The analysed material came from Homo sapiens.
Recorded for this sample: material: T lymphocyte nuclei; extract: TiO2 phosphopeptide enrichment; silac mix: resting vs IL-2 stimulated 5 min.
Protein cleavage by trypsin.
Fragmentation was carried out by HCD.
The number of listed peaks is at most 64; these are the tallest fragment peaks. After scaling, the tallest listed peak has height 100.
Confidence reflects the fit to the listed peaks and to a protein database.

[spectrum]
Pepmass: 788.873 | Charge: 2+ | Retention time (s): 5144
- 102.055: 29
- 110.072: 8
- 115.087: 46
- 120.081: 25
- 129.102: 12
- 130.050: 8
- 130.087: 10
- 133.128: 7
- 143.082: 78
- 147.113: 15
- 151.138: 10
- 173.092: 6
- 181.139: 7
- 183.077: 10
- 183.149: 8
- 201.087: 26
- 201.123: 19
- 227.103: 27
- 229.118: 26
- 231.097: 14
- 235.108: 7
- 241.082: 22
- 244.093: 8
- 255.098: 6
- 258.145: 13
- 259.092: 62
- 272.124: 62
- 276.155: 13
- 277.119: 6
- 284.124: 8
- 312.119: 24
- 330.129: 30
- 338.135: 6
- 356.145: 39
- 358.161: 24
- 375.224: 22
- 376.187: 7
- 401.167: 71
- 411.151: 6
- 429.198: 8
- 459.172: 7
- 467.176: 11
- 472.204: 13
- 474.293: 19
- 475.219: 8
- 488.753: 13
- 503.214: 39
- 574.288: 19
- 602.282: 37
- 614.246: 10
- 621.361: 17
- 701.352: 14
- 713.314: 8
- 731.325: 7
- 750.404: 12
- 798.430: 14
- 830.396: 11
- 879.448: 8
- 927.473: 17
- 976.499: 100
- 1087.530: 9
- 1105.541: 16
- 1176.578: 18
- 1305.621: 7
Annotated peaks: 147.113 (y1), 276.155 (y2), 375.224 (y3), 474.293 (y4), 621.361 (y5), 750.404 (y6), 879.448 (y7), 976.499 (y8), 488.753 (y8++), 1105.541 (y9), 1176.578 (y10), 1305.621 (y11), 143.082 (b1), 272.124 (b2), 401.167 (b3), 472.204 (b4), 129.102 (y1-H2O), 130.087 (y1-NH3), 258.145 (y2-H2O), 1087.530 (y9-H2O), 115.087 (a1), 173.092 (internal-EA-CO), 183.077 (internal-EA-H2O), 201.087 (internal-EA), 201.123 (internal-VE-CO), 227.103 (internal-EP), 229.118 (internal-VE), 231.097 (internal-EE-CO), 241.082 (internal-EE-H2O), 259.092 (internal-EE), 277.119 (internal-EF), 312.119 (internal-EEA-H2O), 330.129 (internal-EEA), 338.135 (internal-EPE-H2O), 356.145 (internal-EPE), 376.187 (internal-EFV), 459.172 (internal-EEAE), 503.214 (internal-PEEF), 602.282 (internal-PEEFV), 701.352 (internal-PEEFVV), 102.055 (immonium E), 120.081 (immonium F)
Candidate: (carb)-VEEAEPEEFVVEK
Match probability: 99%
Modified residues: carbamylation on the N-terminus
Calculated monoisotopic mass: 1575.7304 Da
Intensity explained: 83%
Residues whose order the peaks leave open: none